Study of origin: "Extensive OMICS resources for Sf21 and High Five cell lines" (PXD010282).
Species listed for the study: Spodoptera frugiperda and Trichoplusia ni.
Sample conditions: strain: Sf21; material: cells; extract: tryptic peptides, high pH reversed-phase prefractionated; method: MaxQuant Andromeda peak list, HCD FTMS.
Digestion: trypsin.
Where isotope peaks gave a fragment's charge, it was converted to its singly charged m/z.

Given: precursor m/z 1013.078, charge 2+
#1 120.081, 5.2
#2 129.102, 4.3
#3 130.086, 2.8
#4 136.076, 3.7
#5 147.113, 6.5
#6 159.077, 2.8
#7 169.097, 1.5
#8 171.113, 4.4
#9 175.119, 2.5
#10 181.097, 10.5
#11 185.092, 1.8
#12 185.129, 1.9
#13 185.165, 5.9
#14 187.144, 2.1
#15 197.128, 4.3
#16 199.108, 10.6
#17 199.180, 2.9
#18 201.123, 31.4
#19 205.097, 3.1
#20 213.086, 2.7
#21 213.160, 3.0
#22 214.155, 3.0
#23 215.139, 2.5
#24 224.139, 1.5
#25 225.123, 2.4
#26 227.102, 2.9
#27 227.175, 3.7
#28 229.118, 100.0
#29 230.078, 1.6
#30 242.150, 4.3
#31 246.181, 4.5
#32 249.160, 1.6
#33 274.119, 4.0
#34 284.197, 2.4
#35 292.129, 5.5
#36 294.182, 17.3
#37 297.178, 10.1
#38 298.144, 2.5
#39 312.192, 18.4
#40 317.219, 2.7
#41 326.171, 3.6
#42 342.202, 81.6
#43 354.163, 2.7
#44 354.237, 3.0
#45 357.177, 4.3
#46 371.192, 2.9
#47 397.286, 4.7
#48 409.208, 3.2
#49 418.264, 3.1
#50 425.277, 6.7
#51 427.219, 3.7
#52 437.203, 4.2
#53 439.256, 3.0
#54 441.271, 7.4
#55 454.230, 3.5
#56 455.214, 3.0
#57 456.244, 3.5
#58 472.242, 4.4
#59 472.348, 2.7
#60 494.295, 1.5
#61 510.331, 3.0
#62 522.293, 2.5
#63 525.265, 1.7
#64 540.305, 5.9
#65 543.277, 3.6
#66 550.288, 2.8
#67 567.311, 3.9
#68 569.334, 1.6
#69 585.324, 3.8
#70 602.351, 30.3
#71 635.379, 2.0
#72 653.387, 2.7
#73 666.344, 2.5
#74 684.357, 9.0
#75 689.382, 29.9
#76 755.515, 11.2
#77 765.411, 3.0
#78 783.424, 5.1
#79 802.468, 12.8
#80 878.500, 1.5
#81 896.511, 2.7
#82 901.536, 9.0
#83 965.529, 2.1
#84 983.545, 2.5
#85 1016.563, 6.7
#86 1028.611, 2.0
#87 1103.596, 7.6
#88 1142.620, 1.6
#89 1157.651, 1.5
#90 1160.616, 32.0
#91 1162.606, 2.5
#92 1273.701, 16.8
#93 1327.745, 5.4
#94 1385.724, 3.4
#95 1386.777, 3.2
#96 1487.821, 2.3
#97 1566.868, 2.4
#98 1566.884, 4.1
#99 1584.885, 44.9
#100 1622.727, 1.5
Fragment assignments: b2 229.12 | b3 342.20 | y16 1584.89 | y12 1160.62 | a2 201.12 | y6 602.35 | y7 689.38 | PTL internal 312.19 | PTL-H2O internal 294.18 | y13 1273.70 | y8 802.47 | PT internal 199.11 | PT-H2O internal 181.10 | y9 901.54 | y11 1103.60 | b4 441.27 | PTLL internal 425.28 | y10 1016.56 | y1 147.11 | LV-CO internal 185.17 | y2 246.18 | LG internal 171.11 | VP internal 197.13 | y1-H2O 129.10 | PSTA internal 357.18 | y6-NH3 585.32 | IL internal 227.18 | PSTAV internal 456.24 | y14 1386.78 | y4 418.26 | LV internal 213.16 | IL-CO internal 199.18 | y1-NH3 130.09 | y3 317.22 | TL internal 215.14 | LLG internal 284.20 | y16-H2O 1566.87 | y15 1487.82 | TL-CO internal 187.14 | SP internal 185.09
Top hit: DILVPTLLGSDVISPSTAVK - high, 99%
Modified residues: none | Formula: C91H157N21O30 | Explained intensity: 73% | Residues whose order the peaks leave open: D1-I2, P15-S16